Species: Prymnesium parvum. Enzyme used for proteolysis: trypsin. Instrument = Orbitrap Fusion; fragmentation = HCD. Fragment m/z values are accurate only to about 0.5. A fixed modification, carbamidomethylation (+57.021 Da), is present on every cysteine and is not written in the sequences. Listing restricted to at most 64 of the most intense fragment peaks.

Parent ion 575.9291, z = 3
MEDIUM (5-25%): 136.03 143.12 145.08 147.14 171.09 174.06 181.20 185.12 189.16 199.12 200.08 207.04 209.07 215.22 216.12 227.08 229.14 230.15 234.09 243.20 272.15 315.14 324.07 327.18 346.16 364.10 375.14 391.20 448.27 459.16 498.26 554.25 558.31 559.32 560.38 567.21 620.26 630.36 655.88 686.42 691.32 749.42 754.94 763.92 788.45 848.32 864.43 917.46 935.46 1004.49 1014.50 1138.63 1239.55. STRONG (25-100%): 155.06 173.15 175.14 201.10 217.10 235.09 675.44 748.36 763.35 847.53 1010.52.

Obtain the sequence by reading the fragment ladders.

The 3+ precursor ion, m/z 575.9291, has neutral mass 1724.765 Da.

y ions in order from the C-terminus, measured from water plus a proton (19.018):
y1 175.14: +156.12 = R
y3 391.20: +216.06 = maybe D + T, or E + S; order not shown
y4 554.25: +163.05 = Y
y5 691.32: +137.07 = H
y6 748.36: +57.04 = G
y7 847.53: +99.17 = V
y8 1010.52: +162.99 = Y
y9 1138.63: +128.11 = K/Q
y10 1239.55: +100.92 = T
How far from the last y ion to MH+? 486.22 = a stretch of undetermined residues

Series: b; read from: N-terminus; start: a proton (1.007):
b2 201.10: +200.09 = maybe A + E, or L/I + S, or T + V; order not shown
b3 315.14: +114.04 = N

The complement of y 1239.55 lies 172.09 from b 315.14: maybe A + T, or D + G; order not shown

What the steps support is [gap 200.09]N[gap 172.09]T(K/Q)YVGHY[gap 216.06]R; they leave the rest open.

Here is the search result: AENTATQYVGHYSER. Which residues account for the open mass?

200.09: AE, 200.080 by calculation
172.09: TA, 172.085 by calculation
216.06: SE, 216.075 by calculation
Peptide mass: 1724.775 Da (calculated).

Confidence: 0.99
Explained peaks: 175.14 = y1; 391.20 = y3; 554.25 = y4; 691.32 = y5; 346.16 = y5²⁺; 748.36 = y6; 847.53 = y7; 1010.52 = y8; 1138.63 = y9; 1239.55 = y10; 620.26 = y10²⁺; 655.88 = y11²⁺; 763.35 = y13²⁺; 201.10 = b2; 315.14 = b3; 173.15 = a2; 136.03 = Y immonium; 749.42 = y6 13C